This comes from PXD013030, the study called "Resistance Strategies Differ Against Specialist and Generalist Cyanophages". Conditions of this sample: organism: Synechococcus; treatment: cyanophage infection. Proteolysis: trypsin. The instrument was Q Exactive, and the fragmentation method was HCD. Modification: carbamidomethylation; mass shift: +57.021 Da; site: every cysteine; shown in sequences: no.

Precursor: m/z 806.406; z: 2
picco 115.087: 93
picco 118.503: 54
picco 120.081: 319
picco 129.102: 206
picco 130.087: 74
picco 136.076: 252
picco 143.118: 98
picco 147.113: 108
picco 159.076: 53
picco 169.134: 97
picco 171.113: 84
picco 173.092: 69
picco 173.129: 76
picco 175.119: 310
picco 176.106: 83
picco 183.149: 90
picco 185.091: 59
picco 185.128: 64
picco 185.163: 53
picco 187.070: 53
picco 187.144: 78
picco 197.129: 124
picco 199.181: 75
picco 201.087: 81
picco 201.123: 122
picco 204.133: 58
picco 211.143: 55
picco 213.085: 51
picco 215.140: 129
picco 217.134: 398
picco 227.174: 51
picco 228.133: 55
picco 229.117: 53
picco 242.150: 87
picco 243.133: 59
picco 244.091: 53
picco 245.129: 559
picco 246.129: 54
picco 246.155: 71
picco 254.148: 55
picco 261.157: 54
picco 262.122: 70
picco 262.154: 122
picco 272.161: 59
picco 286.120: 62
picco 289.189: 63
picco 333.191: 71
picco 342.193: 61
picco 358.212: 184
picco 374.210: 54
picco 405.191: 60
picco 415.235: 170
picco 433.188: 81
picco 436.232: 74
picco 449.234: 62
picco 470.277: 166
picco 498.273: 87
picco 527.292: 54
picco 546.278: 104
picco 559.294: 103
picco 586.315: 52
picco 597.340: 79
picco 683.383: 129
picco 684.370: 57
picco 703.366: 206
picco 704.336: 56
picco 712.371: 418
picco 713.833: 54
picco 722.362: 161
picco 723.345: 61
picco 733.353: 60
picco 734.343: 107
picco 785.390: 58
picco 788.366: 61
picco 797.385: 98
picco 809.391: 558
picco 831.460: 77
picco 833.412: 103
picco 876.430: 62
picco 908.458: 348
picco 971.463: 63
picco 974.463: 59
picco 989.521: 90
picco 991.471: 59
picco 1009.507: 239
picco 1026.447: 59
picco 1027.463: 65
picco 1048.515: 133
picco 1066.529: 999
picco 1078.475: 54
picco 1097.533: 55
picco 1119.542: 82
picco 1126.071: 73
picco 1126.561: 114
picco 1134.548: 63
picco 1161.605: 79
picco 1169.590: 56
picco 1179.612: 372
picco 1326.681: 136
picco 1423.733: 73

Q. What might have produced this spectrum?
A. GMPFLGTVSYNAQAR
Confidence in the match: 99%

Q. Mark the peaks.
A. immonium F = 120.08 | immonium Y = 136.08 | int(LG-CO) = 143.12 | int(GT) = 159.08 | int(LG) = 171.11 | int(TV-CO) = 173.13 | y1+ = 175.12 | int(TV) = 201.12 | int(PF-CO) = 217.13 | int(PF) = 245.13 | y2+ = 246.16 | int(LGT-H2O) = 254.15 | int(FL) = 261.16 | int(LGT) = 272.16 | b3+ = 286.12 | int(PFL) = 358.21 | y3+ = 374.21 | int(PFLG) = 415.24 | b4+ = 433.19 | b5+ = 546.28 | y5+ = 559.29 | y13-H2O++ = 703.37 | b7+ = 704.34 | y13++ = 712.37 | y6+ = 722.36 | y7+ = 809.39 | y8+ = 908.46 | y9+ = 1009.51 | y10-H2O+ = 1048.52 | y10+ = 1066.53 | y11-H2O+ = 1161.61 | y11+ = 1179.61 | y12+ = 1326.68 | y13+ = 1423.73

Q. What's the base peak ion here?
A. The identity of the m/z 1066.529 peak is y10+: the last 10 residues (GTVSYNAQAR), charge 1+.

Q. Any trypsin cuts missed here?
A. None present.

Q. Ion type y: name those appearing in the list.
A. y1, y2, y3, y5, y6, y7, y8, y9, y10, y11, y12 and y13.

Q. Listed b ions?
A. b3, b4, b5 and b7.